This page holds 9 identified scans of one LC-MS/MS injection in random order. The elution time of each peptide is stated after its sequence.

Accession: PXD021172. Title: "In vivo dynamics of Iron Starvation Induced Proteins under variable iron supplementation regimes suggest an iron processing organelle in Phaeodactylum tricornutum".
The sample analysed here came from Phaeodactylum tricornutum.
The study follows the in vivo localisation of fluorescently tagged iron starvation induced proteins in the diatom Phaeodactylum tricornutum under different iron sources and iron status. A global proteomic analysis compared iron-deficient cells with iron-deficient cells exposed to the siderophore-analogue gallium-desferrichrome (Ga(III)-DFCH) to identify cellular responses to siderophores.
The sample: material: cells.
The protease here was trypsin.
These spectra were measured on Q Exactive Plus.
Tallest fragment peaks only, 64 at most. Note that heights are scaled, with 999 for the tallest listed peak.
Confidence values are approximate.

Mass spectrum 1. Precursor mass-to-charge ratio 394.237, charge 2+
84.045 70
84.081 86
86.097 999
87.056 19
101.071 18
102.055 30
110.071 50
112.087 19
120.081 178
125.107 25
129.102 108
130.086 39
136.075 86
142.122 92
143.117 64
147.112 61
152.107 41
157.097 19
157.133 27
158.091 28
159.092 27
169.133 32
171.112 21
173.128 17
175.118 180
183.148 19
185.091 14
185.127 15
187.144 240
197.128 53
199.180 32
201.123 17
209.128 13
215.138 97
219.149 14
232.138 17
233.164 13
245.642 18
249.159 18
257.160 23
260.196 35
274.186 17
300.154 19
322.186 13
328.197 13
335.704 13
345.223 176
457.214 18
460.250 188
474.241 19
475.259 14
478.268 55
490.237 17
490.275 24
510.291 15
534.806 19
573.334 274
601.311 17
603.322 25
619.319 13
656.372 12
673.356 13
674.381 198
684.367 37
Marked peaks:
86.097 imm(L/I)
112.087 imm(R-NH3)
143.117 internal-AV-CO
158.091 y1-NH3
171.112 internal-AV
175.118 y1
187.144 a2
197.128 b2-H2O
215.138 b2
257.160 y2-NH3
274.186 y2
300.154 internal-IDA
328.197 y3-NH3
345.223 y3
460.250 y4
573.334 y5
656.372 y6-H2O
674.381 y6
Sequences that fit:
1. LTIDAVR (confidence 99%)
Elution time: 29.5 minutes

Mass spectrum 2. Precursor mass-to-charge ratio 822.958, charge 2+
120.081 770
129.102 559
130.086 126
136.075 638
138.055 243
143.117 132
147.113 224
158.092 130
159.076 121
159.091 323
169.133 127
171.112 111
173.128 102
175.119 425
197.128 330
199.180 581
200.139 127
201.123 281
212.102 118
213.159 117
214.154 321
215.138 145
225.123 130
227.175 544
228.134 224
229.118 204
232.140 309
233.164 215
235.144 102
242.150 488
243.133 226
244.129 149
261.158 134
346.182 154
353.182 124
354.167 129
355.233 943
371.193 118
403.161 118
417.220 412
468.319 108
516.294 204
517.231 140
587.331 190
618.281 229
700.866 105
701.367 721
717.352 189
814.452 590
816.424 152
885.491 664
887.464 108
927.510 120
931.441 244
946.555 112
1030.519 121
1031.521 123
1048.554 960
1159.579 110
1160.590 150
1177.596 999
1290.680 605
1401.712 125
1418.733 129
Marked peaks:
136.075 imm(Y)
143.117 internal-AV-CO
158.092 y1-NH3
171.112 internal-AV
175.119 y1
199.180 a2
200.139 internal-LN-CO
214.154 internal-LQ-CO
215.138 internal-IE-CO
225.123 internal-IE-H2O
227.175 b2
228.134 internal-LN
232.140 y2
242.150 internal-LQ
243.133 internal-IE
346.182 y3
353.182 internal-QIE-H2O
355.233 b3
371.193 internal-QIE
417.220 y4
468.319 b4
516.294 y5
587.331 y6
700.866 y13-H2O++
701.367 y7
814.452 y8
885.491 y9
927.510 b8-NH3
1031.521 y10-NH3
1048.554 y10
1159.579 y11-H2O
1160.590 y11-H2O iso1
1177.596 y11
1290.680 y12
1401.712 y13-NH3
1418.733 y13
Sequences that fit:
1. LLQIEYALNAVANGR (confidence 99%)
Elution time: 67.6 minutes

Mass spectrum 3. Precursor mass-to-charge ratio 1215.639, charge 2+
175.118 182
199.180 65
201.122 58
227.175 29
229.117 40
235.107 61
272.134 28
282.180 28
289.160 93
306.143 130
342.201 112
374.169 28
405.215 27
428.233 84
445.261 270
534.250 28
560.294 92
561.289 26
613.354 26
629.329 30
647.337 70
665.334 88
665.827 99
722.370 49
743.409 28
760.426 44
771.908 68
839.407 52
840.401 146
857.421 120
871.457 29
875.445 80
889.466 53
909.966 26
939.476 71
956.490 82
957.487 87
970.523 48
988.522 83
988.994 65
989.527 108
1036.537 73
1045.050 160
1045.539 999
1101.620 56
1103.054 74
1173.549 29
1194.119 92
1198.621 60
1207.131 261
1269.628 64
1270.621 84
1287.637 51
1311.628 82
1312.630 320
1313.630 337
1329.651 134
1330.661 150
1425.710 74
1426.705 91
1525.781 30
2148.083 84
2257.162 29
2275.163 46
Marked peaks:
175.118 y1
199.180 a2
201.122 internal-ID-CO
227.175 b2
229.117 internal-ID
272.134 y2-NH3
289.160 y2
306.143 internal-GTF
342.201 b3
374.169 internal-PFE
428.233 y3-NH3
445.261 y3
560.294 y4
613.354 b6
665.334 y11++
760.426 b7
839.407 y7-H2O
840.401 y7-NH3
857.421 y7
871.457 b8-H2O
889.466 b8
939.476 y8-NH3
956.490 y8
957.487 y8 iso1
970.523 b9-H2O
988.522 b9
1036.537 y18-NH3++
1045.050 y18++
1101.620 b10
1207.131 p-NH3++
1311.628 y11-H2O
1312.630 y11-NH3
1313.630 y11-NH3 iso1
1329.651 y11
1330.661 y11 iso1
1425.710 y12-NH3
1426.705 y12-NH3 iso1
Sequences that fit:
1. LIDLGTFEVIPFEVPAEDRNR (confidence 99%)
Elution time: 77.7 minutes

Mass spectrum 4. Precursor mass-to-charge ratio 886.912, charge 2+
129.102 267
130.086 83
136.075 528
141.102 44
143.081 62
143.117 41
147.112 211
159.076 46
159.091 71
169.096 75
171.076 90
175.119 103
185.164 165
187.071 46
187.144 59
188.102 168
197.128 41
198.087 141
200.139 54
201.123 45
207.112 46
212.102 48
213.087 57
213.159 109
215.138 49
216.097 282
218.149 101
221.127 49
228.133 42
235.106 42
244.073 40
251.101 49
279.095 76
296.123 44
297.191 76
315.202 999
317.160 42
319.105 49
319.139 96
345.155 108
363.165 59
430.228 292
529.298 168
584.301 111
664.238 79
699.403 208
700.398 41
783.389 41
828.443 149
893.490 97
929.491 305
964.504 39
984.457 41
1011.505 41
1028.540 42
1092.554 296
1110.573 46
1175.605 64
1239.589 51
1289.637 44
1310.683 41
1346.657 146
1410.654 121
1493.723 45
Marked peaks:
129.102 y1-H2O
130.086 y1-NH3
136.075 imm(Y)
141.102 internal-PA-CO
147.112 y1
159.076 internal-EG-CO
169.096 internal-PA
185.164 internal-IV-CO
187.071 internal-EG
188.102 a2
198.087 b2-H2O
200.139 y2-H2O
201.123 y2-NH3
213.087 internal-DP
213.159 internal-IV
216.097 b2
218.149 y2
297.191 y3-H2O
315.202 y3
319.105 internal-GNM(ox)
319.139 internal-FGN
345.155 b3-H2O
363.165 b3
430.228 y4
529.298 y5
664.238 b6-NH3
699.403 y7
828.443 y8
929.491 y9
1092.554 y10
1239.589 y11
1289.637 y12-CH4SO
1346.657 y13-CH4SO
1410.654 y13
1493.723 y14-CH4SO
Sequences that fit:
1. NTFGNM(ox)YTEGIVDPAK (confidence 99%)
Elution time: 46.3 minutes

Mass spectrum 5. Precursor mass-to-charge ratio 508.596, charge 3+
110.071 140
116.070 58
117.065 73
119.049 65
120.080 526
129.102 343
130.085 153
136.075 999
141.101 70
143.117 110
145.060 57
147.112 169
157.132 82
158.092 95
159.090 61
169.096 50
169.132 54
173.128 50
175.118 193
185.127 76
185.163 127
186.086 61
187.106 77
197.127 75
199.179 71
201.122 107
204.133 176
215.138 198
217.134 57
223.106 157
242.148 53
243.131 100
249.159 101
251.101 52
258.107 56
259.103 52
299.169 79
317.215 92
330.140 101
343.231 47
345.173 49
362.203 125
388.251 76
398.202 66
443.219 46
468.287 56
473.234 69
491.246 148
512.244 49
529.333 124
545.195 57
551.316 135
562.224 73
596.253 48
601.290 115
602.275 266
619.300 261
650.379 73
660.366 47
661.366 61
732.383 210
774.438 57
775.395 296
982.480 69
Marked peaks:
116.070 y2-NH3++
117.065 a2
129.102 y1-H2O
130.085 y1-NH3
136.075 imm(Y)
145.060 b2
147.112 y1
259.103 b3
299.169 internal-NAL
330.140 b4
345.173 y3-NH3
362.203 y3
443.219 b5
473.234 y4-H2O
491.246 y4
601.290 y5-H2O
602.275 y5-NH3
619.300 y5
732.383 y6
982.480 y8
Sequences that fit:
1. GSNALVSYIQENTK (confidence 99%)
Elution time: 50.2 minutes

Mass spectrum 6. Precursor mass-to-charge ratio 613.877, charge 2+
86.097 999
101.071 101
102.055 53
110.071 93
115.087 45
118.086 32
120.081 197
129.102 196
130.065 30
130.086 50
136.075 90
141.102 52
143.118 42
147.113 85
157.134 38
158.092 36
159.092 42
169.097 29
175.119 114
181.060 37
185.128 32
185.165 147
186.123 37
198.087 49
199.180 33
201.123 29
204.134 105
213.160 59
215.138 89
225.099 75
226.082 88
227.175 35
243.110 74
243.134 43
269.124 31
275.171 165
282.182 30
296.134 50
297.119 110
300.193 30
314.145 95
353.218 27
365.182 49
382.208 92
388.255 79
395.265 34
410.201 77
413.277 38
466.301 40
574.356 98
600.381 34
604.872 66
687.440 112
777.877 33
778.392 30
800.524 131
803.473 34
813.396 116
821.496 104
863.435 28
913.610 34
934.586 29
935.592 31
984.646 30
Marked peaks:
86.097 imm(L/I)
101.071 a1
129.102 y1-H2O
130.086 y1-NH3
147.113 y1
157.134 internal-AI-CO
185.128 internal-AI
185.165 internal-VI-CO
186.123 y2-H2O
199.180 internal-IL-CO
201.123 internal-LS
204.134 y2
213.160 internal-VI
225.099 b2-H2O
226.082 b2-NH3
227.175 internal-IL
243.110 b2
275.171 y3
282.182 internal-LSV-H2O
296.134 b3-H2O
297.119 b3-NH3
300.193 internal-LSV
314.145 b3
388.255 y4
410.201 b4-NH3
413.277 internal-LLSV
574.356 y6
604.872 p-H2O++
687.440 y7
800.524 y8
913.610 y9
984.646 y10
Sequences that fit:
1. QNAILLSVIAGK (confidence 99%)
Elution time: 59.4 minutes

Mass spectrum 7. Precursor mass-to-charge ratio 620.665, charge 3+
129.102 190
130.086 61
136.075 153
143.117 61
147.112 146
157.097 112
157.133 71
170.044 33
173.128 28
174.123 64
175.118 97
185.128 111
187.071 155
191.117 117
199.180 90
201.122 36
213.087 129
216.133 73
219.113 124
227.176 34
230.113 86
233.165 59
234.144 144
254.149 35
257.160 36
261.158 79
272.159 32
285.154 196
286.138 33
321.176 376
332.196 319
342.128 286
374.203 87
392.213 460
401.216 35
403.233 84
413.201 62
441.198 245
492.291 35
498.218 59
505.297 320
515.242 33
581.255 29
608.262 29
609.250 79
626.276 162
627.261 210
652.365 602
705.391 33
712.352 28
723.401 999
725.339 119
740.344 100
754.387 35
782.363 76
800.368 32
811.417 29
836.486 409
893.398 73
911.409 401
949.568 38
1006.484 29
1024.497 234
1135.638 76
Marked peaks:
129.102 a2
130.086 y1-NH3
147.112 y1
157.097 b2
157.133 internal-IA-CO
185.128 internal-IA
187.071 internal-GE
191.117 internal-AF-CO
199.180 internal-LI-CO
213.087 internal-PD
216.133 y2-H2O
219.113 internal-AF
227.176 internal-LI
233.165 internal-FL-CO
234.144 y2
254.149 internal-LAS-H2O
257.160 a3
261.158 internal-FL
272.159 internal-LAS
285.154 b3
286.138 internal-EVG
321.176 y3
332.196 internal-IAF
342.128 internal-PDE
374.203 y4-H2O
392.213 y4
403.233 internal-AFLA
441.198 internal-PDEV
498.218 internal-PDEVG
505.297 y5
608.262 b6-H2O
609.250 b6-NH3
626.276 b6
627.261 internal-PDEVGE
652.365 y6
705.391 y7-H2O
723.401 y7
725.339 b7
782.363 b8
836.486 y8
893.398 b9-H2O
911.409 b9
949.568 y9
1006.484 b10-H2O
1024.497 b10
1135.638 y11
Sequences that fit:
1. VGQPDEVGELIAFLASSK (confidence 99%)
Elution time: 87.9 minutes

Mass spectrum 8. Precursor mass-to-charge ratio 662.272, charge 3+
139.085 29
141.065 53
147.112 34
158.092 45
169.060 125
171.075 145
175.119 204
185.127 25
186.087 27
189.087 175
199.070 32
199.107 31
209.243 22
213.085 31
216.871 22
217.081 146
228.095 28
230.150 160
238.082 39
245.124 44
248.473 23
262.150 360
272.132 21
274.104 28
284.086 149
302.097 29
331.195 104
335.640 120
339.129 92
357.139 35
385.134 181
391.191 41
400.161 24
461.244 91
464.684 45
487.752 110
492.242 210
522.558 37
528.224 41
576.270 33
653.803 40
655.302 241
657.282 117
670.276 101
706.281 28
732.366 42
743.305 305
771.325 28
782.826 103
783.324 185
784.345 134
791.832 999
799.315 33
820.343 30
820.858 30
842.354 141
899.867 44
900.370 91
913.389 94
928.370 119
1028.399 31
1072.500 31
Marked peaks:
158.092 y1-NH3
169.060 b2-H2O
175.119 y1
189.087 internal-DT-CO
199.070 internal-DT-H2O
199.107 internal-TP
217.081 internal-DT
245.124 y2-NH3
262.150 y2
272.132 internal-DR
274.104 a3
284.086 b3-H2O
302.097 b3
385.134 b4-H2O
391.191 y3
492.242 y4
655.302 y5
657.282 y10++
670.276 internal-PGDRED
706.281 y11-NH3++
743.305 y12++
782.826 y13-H2O++
783.324 y13-NH3++
784.345 y6
791.832 y13++
842.354 y14++
899.867 y15++
900.370 y15++ iso1
913.389 y7
928.370 y16++
Sequences that fit:
1. EGDTPGDREDEEYTESR (confidence 99%)
Elution time: 18.4 minutes

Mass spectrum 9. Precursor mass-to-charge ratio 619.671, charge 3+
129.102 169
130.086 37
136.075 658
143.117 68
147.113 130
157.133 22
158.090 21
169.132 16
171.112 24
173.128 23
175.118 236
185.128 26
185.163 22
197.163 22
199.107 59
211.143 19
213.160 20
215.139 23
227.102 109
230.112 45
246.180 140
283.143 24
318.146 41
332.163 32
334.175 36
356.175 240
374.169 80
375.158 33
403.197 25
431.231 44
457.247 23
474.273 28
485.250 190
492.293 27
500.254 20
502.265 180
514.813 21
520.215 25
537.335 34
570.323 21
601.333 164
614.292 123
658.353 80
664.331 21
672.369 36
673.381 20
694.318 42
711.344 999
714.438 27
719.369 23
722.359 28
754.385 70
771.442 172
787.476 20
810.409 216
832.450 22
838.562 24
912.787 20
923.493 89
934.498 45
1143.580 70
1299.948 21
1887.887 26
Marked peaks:
136.075 imm(Y)
143.117 a2
157.133 internal-LA-CO
158.090 y1-NH3
171.112 b2
175.118 y1
185.128 internal-LA
185.163 internal-VI-CO
199.107 internal-PE-CO
213.160 internal-VI
227.102 internal-PE
318.146 b3
332.163 internal-AM(ox)L
334.175 internal-IGY
356.175 y5++
374.169 internal-PEF
403.197 internal-AM(ox)LA
431.231 b4
474.273 a5
485.250 y3
502.265 b5
537.335 b6-CH4SO
601.333 b6
614.292 y4
694.318 y5-NH3
711.344 y5
771.442 b8
810.409 y6
923.493 y7
934.498 b9
1143.580 y9
Sequences that fit:
1. VAM(ox)LAVIGYIVPEFYR (confidence 99%)
Elution time: 81.5 minutes